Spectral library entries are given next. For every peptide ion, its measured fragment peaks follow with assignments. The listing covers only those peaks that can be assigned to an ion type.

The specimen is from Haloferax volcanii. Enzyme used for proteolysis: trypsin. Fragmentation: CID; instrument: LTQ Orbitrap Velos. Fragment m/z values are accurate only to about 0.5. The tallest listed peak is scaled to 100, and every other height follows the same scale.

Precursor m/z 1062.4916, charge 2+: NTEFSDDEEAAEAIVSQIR
602.4, 100 (y5) | 786.6, 75 (y7) | 986.7, 65 (y9) | 503.3, 64 (y4) | 715.5, 56 (y6)
915.5, 55 (y8) | 1621.8, 46 (b15) | 1522.6, 45 (b14) | 1338.6, 30 (b12) | 1409.6, 26 (b13)
1186.7, 25 (y11) | 1632.8, 24 (y15) | 987.6, 23 (y9 iso1) | 1191.4, 22 (b11-18) | 1505.7, 20 (b14-17)
1504.7, 19 (b14-18) | 1430.8, 19 (y13) | 1121.4, 18 (b10-17) | 1780.0, 18 (y16) | 1209.5, 18 (b11)
1604.7, 16 (b15-17) | 1523.8, 16 (b14 iso1) | 1622.8, 16 (b15 iso1) | 1633.7, 15 (y15 iso1) | 1603.7, 15 (b15-18)
1545.8, 14 (y14) | 955.1, 14 (y17^2+) | 1138.4, 14 (b10) | 1315.8, 14 (y12) | 1187.7, 13 (y11 iso1)
603.3, 13 (y5 iso1) | 1039.7, 12 (y10-18) | 1049.5, 12 (b9-18) | 1339.6, 11 (b12 iso1) | 1410.5, 11 (b13 iso1)
1781.0, 11 (y16 iso1) | 1120.4, 11 (b10-18) | 1546.6, 10 (y14 iso1) | 1320.6, 9 (b12-18) | 916.7, 9 (y8 iso1)
1210.5, 9 (b11 iso1) | 1506.7, 9 (b14-17 iso1)
Estimated confidence: 99%

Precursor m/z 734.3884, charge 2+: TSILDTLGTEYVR
724.4, 100 (y6) | 1053.6, 38 (y9) | 837.4, 30 (y7) | 1166.6, 28 (y10) | 667.4, 20 (y5)
938.5, 19 (y8) | 631.4, 18 (b6) | 706.4, 16 (y6-18) | 566.3, 14 (y4) | 1035.5, 13 (y9-18)
437.3, 12 (y3) | 613.3, 11 (b6-18) | 640.5, 11 (y11^2+) | 1148.7, 9 (y10-18) | 415.3, 8 (b4)
783.4, 8 (b8-18) | 707.6, 7 (y6-18 iso1) | 801.5, 7 (b8) | 1013.6, 7 (b10-18) | 819.5, 7 (y7-18)
530.4, 6 (b5) | 884.5, 6 (b9-18) | 744.5, 6 (b7) | 1279.8, 5 (y11) | 902.4, 5 (b9)
1036.7, 5 (y9-18 iso1) | 838.6, 5 (y7 iso1) | 784.3, 4 (b8-18 iso1) | 1054.6, 4 (y9 iso1)
Estimated confidence: 99%

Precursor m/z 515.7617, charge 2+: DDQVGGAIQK
573.4, 100 (y6) | 458.2, 49 (b4) | 506.6, 41 (precursor-18^2+) | 672.4, 34 (y7) | 359.1, 21 (b3)
574.4, 14 (y6 iso1) | 400.8, 13 (y8^2+) | 884.5, 12 (b9) | 459.2, 9 (y4) | 430.2, 8 (a4)
673.4, 8 (y7 iso1) | 756.3, 7 (b8) | 388.2, 7 (y3) | 643.2, 6 (b7) | 440.2, 5 (b4-18)
275.2, 5 (y2) | 341.2, 5 (b3-18) | 885.5, 5 (b9 iso1) | 257.1, 4 (y2-18) | 572.3, 4 (b6)
800.5, 3 (y8)
Estimated confidence: 99%

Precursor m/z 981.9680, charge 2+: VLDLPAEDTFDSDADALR
762.0, 100 (y14^2+) | 1522.7, 99 (y14) | 1523.7, 59 (y14 iso1) | 818.6, 35 (y15^2+) | 1225.6, 27 (y11)
862.4, 19 (y8) | 1110.6, 15 (y10) | 328.1, 14 (b3) | 1009.6, 13 (y9) | 747.4, 13 (y7)
1226.6, 13 (y11 iso1) | 1354.6, 11 (y12) | 413.1, 10 (a4) | 752.9, 9 (y14-18^2+) | 1111.7, 8 (y10 iso1)
1425.7, 7 (y13) | 1010.6, 7 (y9 iso1) | 863.4, 7 (y8 iso1) | 1101.5, 7 (b10) | 738.5, 6 (b7)
1504.8, 6 (y14-18) | 853.4, 6 (b8) | 1426.6, 6 (y13 iso1) | 545.3, 6 (y5) | 660.3, 6 (y6)
441.2, 5 (b4) | 1355.7, 5 (y12 iso1) | 954.6, 5 (b9) | 1216.6, 5 (b11) | 359.2, 4 (y3)
1788.8, 4 (b17) | 748.4, 3 (y7 iso1) | 1635.8, 3 (y15) | 1604.7, 3 (b15) | 876.1, 3 (y16^2+)
474.3, 3 (y4) | 609.4, 3 (b6) | 955.5, 2 (b9 iso1) | 1217.7, 2 (b11 iso1) | 1418.7, 2 (b13)
1303.7, 2 (b12) | 1750.8, 2 (y16) | 1636.8, 2 (y15 iso1) | 1336.6, 2 (y12-18) | 1102.6, 2 (b10 iso1)
1489.8, 2 (b14)
Estimated confidence: 99%

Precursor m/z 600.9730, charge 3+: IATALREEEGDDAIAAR
809.2, 100 (y15^2+) | 430.2, 25 (y4) | 686.5, 21 (b13^2+) | 758.6, 20 (y14^2+) | 844.7, 20 (y16^2+)
788.4, 19 (y8) | 501.4, 19 (y5) | 317.2, 18 (y3) | 651.0, 17 (b12^2+) | 743.0, 15 (b14^2+)
616.4, 13 (y6) | 666.6, 11 (y12^2+) | 778.6, 10 (b15^2+) | 507.4, 10 (b9^2+) | 731.5, 9 (y7)
539.7, 8 (y15^3+)
Estimated confidence: 99%